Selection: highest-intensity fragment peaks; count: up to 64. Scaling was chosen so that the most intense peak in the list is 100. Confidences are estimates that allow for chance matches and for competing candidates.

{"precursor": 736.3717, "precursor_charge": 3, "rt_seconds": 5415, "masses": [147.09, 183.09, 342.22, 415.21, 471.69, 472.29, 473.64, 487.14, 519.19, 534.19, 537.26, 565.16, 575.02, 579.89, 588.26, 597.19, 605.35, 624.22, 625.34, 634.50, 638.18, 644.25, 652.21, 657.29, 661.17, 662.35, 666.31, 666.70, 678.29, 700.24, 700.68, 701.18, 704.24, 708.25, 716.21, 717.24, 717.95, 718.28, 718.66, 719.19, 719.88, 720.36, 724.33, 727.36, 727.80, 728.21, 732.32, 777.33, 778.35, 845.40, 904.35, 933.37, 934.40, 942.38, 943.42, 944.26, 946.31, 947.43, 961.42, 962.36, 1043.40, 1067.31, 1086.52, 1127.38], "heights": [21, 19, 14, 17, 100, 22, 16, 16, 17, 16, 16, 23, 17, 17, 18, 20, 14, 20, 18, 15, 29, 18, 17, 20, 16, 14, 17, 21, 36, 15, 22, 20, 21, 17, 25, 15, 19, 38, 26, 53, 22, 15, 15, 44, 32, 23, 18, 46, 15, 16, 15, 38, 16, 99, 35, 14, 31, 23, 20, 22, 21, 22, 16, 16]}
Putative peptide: RPVTAEASNSNFGVVLTDSSR
Estimated confidence: 0.90
Mods: none
Molecular formula: C92H151N29O34
Calculated mass: 2206.0978 Da
Bond coverage: 6 of 20
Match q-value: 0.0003
From protein: Cell adhesion molecule-related/down-regulated by oncogenes (Cdon, Q32MD9)
Location: 692-712
Order taken from the database: R1-N11, T17-R21
Peak annotations: 777.33 y7; 933.37 y9; 678.29 y6; 638.18 b12^2+; 716.21 b14^2+; 565.16 y5; 666.70 b13^2+; 657.29 b13-H2O^2+; 708.25 b7-NH3; 661.17 y6-NH3; 1127.38 b11; 934.40 y9 isotope; 778.35 y7 isotope

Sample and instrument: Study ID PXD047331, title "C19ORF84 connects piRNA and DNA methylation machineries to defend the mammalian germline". The analysed material came from Mus musculus. Proteins were cut into peptides with trypsin. The fragmentation method was HCD, and the measurements were made on Orbitrap Fusion Lumos. MS2 resolution: low (0.5 m/z tolerance).